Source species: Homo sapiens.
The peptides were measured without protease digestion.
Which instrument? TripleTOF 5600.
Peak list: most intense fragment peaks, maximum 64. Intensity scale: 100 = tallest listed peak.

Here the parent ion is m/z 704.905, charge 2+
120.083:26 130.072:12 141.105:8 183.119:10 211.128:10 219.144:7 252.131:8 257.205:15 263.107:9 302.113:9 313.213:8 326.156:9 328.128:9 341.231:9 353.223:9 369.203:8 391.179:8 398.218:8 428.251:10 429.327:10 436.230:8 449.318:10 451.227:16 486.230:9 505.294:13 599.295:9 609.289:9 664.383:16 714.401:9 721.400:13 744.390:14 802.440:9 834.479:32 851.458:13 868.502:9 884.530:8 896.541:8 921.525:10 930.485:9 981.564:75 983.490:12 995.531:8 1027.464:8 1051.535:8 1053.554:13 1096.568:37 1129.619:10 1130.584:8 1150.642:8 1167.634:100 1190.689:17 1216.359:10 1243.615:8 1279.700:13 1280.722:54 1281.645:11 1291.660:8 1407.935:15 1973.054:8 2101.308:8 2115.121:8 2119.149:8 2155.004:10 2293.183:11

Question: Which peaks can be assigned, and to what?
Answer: 120.083 F immonium; 219.144 y2; 263.107 DF internal; 313.213 b3; 341.231 LAR internal; 428.251 b4; 664.383 y6; 834.479 y8; 981.564 y9; 1096.568 y10; 1150.642 y11-NH3; 1167.634 y11; 1190.689 b11; 1280.722 y12

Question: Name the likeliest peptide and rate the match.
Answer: KLADFGLARAFSL, probability 0.99

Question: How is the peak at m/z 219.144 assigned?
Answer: You are looking at y2 at m/z 219.144, which corresponds to the last 2 residues (SL), charge 1+.